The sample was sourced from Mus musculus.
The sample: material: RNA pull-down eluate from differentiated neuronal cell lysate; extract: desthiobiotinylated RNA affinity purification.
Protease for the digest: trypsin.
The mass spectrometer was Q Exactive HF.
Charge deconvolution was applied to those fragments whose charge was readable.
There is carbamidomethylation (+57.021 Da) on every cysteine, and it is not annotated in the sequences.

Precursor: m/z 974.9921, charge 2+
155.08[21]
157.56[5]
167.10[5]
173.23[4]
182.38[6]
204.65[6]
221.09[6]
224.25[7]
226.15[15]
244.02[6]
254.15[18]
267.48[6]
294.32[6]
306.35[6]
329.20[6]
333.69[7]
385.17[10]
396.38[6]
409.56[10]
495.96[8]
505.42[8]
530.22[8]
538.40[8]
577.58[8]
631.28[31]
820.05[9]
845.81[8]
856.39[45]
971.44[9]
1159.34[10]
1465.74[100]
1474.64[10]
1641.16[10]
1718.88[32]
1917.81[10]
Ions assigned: y_6 at 631.28, y_8 at 856.39, y_14 at 1465.74, y_17 at 1718.88, b_4 at 385.17, internal PG at 155.08, internal PGV at 254.15
ID: TEPGVPVSLVNPQPSSGHF
Assignment confidence: strong, 90%
Monoisotopic mass: 1947.9690 Da | Error: +0.3 ppm | Share of listed intensity explained: 55% | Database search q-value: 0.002 | Taxon: Mus musculus | Neutral mass: 1947.970 Da